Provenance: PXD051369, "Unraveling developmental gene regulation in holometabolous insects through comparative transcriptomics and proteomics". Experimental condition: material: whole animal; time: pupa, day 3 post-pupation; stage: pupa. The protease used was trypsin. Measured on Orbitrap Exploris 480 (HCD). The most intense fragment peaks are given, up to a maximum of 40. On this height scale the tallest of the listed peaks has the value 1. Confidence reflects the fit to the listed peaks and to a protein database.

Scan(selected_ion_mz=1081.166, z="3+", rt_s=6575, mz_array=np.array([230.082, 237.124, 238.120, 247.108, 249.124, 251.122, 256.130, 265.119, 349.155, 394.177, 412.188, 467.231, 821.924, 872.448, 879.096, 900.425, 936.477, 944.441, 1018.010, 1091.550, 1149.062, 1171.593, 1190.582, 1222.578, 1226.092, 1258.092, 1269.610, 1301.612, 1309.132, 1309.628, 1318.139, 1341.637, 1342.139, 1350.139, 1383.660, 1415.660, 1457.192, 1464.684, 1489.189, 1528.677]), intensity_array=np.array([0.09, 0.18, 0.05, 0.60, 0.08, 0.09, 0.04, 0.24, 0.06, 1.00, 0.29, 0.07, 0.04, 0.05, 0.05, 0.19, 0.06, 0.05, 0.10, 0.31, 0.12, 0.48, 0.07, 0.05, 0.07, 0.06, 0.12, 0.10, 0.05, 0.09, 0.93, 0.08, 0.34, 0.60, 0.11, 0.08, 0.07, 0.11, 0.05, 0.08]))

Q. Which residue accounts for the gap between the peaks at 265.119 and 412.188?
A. The spacing of 147.069 matches phenylalanine (F), whose residue mass is 147.068.

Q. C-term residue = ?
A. R, arginine.

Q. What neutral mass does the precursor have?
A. Take the m/z, subtract 1.00728, multiply what remains by 3, and you get 3240.476 Da.

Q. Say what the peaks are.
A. 1171.593 (y9), 821.924 (y13++), 872.448 (y14++ +T), 936.477 (y15++ +Q), 1018.010 (y16++ +Y), 1091.550 (y17++ +F), 1149.062 (y18++ +D), 1222.578 (y19++ +M[+15.9949]), 1258.092 (y20++ +A), 1301.612 (y21++ +S), 1350.139 (y22++ +P), 1415.660 (y23++ +M), 1489.189 (y24++ +F), 265.119 (b2 +YT), 412.188 (b3 +F), 1190.582 (y19-CH4SO++), 1226.092 (y20-CH4SO++), 1269.610 (y21-CH4SO++), 1318.139 (y22-CH4SO++), 1341.637 (y22-NH3++), 1383.660 (y23-CH4SO++), 1457.192 (y24-CH4SO++), 247.108 (b2-H2O), 394.177 (b3-H2O), 237.124 (a2), 238.120 (PSA-H2O internal), 249.124 (TF internal), 256.130 (PSA internal)

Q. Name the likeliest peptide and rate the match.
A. YTFMPSAM[+15.9949]DFYQTSLRDPAFYQLYNR
Confidence: 99%
Also possible: none found